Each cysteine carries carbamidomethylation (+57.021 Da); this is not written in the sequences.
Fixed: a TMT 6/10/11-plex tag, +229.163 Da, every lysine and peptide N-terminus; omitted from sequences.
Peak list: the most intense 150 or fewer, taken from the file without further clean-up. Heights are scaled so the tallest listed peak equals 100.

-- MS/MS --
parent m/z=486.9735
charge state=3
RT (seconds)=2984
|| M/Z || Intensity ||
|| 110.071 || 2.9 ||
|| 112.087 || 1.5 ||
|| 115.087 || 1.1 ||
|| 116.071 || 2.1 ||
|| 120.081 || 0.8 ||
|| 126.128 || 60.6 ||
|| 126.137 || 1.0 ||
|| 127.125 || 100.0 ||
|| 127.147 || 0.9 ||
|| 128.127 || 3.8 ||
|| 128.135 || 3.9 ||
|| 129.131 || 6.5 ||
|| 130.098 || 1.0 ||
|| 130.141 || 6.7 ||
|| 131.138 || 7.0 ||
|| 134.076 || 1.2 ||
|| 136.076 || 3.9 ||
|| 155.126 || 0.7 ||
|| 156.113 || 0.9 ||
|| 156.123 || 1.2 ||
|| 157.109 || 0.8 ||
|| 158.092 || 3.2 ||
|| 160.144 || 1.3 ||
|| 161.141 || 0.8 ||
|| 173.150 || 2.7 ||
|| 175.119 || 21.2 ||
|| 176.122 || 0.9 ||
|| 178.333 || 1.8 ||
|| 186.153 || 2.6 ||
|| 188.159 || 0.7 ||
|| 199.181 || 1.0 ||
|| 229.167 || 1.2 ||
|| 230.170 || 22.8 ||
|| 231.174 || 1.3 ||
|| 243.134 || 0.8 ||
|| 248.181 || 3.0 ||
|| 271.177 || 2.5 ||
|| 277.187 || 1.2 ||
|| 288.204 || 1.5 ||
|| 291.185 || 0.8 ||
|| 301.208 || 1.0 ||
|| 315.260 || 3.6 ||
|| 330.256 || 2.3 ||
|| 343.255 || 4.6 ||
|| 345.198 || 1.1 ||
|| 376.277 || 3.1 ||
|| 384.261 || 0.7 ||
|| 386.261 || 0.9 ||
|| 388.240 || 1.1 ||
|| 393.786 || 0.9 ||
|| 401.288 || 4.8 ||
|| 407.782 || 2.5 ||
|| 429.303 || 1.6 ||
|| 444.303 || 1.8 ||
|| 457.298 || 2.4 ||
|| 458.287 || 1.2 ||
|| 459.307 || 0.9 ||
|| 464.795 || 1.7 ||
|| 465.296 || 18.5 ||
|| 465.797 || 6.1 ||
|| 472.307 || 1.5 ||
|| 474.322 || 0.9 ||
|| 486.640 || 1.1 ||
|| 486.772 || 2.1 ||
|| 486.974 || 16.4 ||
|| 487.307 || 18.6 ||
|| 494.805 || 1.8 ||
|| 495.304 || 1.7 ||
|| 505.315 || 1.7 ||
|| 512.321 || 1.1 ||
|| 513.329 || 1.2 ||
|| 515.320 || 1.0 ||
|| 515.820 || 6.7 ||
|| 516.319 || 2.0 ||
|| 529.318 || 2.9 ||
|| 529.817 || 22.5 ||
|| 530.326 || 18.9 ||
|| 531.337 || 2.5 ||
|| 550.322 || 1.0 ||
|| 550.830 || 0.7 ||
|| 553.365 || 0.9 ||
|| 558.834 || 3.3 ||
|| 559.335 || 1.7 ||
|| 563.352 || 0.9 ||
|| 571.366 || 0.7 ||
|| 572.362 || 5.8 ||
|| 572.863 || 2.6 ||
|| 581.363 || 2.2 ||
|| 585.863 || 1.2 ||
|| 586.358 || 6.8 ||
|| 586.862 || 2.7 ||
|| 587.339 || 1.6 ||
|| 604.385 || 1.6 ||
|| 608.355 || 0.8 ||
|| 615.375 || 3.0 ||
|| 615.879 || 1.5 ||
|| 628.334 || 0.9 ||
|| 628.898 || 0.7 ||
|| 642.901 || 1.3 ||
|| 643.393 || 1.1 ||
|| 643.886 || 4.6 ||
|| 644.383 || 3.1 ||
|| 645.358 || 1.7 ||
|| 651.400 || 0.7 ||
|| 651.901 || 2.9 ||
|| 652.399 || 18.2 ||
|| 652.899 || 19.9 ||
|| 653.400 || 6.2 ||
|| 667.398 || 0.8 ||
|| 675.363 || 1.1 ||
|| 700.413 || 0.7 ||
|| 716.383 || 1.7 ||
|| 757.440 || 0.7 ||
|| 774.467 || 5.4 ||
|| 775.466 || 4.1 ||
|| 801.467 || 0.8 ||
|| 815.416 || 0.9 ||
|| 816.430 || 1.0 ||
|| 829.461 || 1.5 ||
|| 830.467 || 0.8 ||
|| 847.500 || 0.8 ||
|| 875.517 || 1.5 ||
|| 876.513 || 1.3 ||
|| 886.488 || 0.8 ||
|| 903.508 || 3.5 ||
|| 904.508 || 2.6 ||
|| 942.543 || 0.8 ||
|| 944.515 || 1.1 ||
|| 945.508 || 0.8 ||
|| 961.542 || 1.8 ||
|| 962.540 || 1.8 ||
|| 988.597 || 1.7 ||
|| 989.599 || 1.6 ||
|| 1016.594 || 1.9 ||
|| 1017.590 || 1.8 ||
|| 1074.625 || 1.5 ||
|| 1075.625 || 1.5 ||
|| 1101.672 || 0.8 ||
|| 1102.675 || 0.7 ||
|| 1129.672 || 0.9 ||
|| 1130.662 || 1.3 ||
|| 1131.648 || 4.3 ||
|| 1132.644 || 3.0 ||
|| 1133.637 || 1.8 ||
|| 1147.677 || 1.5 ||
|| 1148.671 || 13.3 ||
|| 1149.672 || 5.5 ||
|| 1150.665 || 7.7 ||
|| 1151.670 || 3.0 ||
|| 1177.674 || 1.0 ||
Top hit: INKDELIR - 0.99
Modified residues: only the fixed ones
Matched intensity: 61%
Bonds covered: 7 of 7
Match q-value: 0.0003
Protein: Titin (TTN, Q8WZ42)
Stretches of unproven order: none
Fragment matches:
112.087 Imm-R-NH3
126.128 reporter
126.137 reporter
127.125 reporter
128.127 reporter
128.135 reporter
129.131 reporter
130.141 reporter
131.138 reporter
157.109 y1-H2O
158.092 y1-NH3
175.119 y1
176.122 y1 13C
230.170 tag ion
231.174 tag ion 13C
271.177 y2-NH3
288.204 y2
315.260 a1
343.255 b1
384.261 y3-NH3
401.288 y3
407.782 b3++
429.303 a2
457.298 b2
465.296 b4++
465.797 b4++ 13C
486.974 prec+++
487.307 prec+++ 13C
512.321 y4-H2O
529.817 b5++
530.326 y4
550.322 y7-NH3++
558.834 y7++
559.335 y7++ 13C
586.358 b6++
586.862 b6++ 13C
587.339 internal-NKD
628.334 y5-NH3
642.901 b7++
645.358 y5
716.383 internal-NKDE

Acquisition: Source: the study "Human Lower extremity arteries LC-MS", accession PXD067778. Sample: Homo sapiens. Enzyme: trypsin. Acquisition details: instrument TripleTOF 5600, fragmentation HCD.